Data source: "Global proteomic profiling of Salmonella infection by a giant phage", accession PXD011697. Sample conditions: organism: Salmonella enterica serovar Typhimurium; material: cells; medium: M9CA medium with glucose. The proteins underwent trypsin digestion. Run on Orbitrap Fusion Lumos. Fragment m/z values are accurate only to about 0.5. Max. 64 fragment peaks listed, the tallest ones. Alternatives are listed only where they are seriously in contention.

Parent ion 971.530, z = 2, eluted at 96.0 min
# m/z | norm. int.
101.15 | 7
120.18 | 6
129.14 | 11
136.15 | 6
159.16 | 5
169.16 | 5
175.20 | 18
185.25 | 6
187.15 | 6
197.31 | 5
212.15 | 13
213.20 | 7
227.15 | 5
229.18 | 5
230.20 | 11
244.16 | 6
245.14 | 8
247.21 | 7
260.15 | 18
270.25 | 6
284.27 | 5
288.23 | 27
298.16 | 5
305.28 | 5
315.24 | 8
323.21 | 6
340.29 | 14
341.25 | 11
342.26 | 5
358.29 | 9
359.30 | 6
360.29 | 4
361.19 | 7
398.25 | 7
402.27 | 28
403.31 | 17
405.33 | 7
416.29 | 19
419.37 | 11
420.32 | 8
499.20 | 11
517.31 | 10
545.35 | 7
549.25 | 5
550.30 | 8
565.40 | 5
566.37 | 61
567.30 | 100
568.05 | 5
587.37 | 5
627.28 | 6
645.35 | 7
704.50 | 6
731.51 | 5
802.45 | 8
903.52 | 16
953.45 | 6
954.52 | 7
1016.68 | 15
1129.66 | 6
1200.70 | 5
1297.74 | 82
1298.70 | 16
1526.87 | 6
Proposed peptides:
#1 TWQTQPALLTASVALWR (99%)
PTMs: none
Formula: C90H140N24O24
Share of listed intensity explained: 38%
Bond coverage: 13 of 16
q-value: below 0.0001
Stretches of unproven order: T1-W2, S12-V13, A14-L15
Peak annotations: 175.20 [y1]; 361.19 [y2]; 545.35 [y4]; 731.51 [y6]; 802.45 [y7]; 903.52 [y8]; 1016.68 [y9]; 1129.66 [y10]; 565.40 [y10^2+]; 1200.70 [y11]; 1297.74 [y12]; 1526.87 [y14]; 288.23 [b2]; 416.29 [b3]; 517.31 [b4]; 645.35 [b5]; 704.50 [y13-H2O^2+]; 270.25 [b2-H2O]; 398.25 [b3-H2O]; 499.20 [b4-H2O]; 627.28 [b5-H2O]; 260.15 [a2]; 159.16 [immonium W]